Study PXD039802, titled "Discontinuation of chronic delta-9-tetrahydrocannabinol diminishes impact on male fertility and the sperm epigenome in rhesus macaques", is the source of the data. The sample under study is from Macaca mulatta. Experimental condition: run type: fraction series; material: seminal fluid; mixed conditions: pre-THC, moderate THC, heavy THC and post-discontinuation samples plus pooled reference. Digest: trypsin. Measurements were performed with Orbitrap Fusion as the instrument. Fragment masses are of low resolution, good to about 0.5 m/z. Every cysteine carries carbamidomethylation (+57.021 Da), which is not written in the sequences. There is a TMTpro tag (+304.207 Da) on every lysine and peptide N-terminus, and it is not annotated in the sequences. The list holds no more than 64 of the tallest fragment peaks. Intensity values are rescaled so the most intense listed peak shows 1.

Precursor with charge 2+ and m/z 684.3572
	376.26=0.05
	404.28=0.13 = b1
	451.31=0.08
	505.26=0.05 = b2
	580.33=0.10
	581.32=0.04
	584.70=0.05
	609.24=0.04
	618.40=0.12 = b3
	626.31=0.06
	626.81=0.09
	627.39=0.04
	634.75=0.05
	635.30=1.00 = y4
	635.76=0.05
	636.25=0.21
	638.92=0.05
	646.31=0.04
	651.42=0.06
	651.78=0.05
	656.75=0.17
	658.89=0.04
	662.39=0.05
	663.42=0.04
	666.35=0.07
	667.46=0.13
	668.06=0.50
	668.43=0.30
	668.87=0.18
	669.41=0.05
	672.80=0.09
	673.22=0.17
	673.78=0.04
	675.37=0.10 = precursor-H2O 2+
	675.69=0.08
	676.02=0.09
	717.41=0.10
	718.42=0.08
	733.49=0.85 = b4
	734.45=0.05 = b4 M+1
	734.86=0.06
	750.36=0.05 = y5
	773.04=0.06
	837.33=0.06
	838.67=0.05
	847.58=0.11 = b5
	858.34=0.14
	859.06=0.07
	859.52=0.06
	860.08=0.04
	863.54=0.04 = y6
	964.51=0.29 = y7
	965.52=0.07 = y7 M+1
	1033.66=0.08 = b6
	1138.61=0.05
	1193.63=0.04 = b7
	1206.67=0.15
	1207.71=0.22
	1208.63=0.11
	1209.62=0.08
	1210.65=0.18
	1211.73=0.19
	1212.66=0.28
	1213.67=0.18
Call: VTIDNWCR (99%)
Calculated mass: 1366.6988 Da | Bonds covered: 7 of 7 | Order taken from the database: none